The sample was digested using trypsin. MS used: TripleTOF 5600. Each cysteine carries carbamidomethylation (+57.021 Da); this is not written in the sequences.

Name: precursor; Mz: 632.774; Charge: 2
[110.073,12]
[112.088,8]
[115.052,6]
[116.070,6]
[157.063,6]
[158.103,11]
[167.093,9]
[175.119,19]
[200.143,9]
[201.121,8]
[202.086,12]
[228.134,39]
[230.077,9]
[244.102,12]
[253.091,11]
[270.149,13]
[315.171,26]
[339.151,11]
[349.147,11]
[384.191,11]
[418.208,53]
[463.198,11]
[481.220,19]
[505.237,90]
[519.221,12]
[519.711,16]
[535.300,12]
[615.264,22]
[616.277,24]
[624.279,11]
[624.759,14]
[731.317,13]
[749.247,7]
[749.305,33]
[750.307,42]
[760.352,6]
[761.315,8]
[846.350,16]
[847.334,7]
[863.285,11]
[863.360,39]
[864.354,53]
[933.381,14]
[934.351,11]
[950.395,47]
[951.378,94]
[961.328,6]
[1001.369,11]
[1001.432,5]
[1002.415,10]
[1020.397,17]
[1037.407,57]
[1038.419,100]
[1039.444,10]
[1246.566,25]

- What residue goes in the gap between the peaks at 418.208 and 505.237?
  Observed 87.029, residue mass 87.032, matched to serine (S).

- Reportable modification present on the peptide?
  No modification to report.

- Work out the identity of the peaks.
  175.12 → y1 +R
418.21 → y4 +GGE
505.24 → y5 +S
749.31 → y7 +DE
863.36 → y8 +N
950.40 → y9 +S
1037.41 → y10 +S
115.05 → b2 +GG
228.13 → b3 +L
315.17 → b4 +S
847.33 → b9
616.28 → y6-H2O
1020.40 → y10-NH3
384.19 → b5-H2O
200.14 → a3
230.08 → internal ND
112.09 → immonium R-NH3

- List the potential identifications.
  * GGLSSNDESGGER: 99%

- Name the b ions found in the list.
  b2, b3, b4 and b9.

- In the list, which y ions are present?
  y1, y4, y5, y7, y8, y9 and y10.